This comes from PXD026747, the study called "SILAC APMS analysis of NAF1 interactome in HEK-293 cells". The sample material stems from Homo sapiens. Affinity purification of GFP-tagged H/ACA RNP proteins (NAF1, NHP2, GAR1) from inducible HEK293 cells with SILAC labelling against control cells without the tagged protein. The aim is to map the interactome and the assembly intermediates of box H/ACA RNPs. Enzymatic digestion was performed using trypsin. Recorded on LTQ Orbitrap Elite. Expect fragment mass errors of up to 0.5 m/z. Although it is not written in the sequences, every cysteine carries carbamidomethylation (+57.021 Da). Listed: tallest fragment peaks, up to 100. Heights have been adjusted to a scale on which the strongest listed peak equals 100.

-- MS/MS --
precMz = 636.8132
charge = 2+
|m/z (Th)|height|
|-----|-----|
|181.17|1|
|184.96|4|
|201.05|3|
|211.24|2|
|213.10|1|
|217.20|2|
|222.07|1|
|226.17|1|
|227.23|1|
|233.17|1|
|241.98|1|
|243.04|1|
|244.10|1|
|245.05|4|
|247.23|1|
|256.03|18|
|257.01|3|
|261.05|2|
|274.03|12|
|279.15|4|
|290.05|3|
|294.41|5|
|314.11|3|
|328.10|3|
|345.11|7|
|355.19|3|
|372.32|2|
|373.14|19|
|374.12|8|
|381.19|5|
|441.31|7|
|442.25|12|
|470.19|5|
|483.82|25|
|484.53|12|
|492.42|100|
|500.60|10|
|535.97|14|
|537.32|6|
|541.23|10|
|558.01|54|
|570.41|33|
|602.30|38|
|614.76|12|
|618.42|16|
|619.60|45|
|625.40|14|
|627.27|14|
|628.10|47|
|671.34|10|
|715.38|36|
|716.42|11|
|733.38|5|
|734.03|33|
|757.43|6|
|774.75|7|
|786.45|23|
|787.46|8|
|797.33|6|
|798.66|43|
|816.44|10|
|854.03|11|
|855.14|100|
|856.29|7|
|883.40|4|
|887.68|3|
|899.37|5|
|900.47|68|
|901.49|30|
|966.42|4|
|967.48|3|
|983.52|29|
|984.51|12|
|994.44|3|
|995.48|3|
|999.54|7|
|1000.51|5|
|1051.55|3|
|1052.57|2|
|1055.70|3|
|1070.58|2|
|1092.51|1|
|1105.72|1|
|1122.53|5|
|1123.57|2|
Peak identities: b2-H2O at 184.96, b3-H2O at 256.03, b3 at 274.03, y3 at 279.15, a4 at 345.11, b4-H2O at 355.19, b4 at 373.14, y4 at 442.25, b5-NH3 at 470.19, y9^2+ at 500.60, y10^2+ at 535.97, b6-NH3 at 541.23, y11-H2O^2+ at 570.41, y5 at 602.30, p-H2O^2+ at 628.10, b7 at 671.34, y6 at 715.38, y6 iso1 at 716.42, y7 at 786.45, y7 iso1 at 787.46, y8-NH3 at 883.40, y8 at 900.47, y8 iso1 at 901.49, a9 at 966.42, b9 at 994.44, y9 at 999.54, y9 iso1 at 1000.51, b10 at 1051.55, y10 at 1070.58, b11 at 1122.53, b11 iso1 at 1123.57
Sequence: DSAVNAICYGAK[+4.0251]
P(correct): 99%
Mods: a SILAC label on K12
Elemental formula: C53H81[2H]4N15O19S
Precursor error: +0.0 ppm
Cleavages seen: 10 of 11
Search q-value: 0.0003
Protein match: H/ACA ribonucleoprotein complex subunit DKC1 (DKC1, O60832)
Location: 303-314
Neutral mass: 1271.612 Da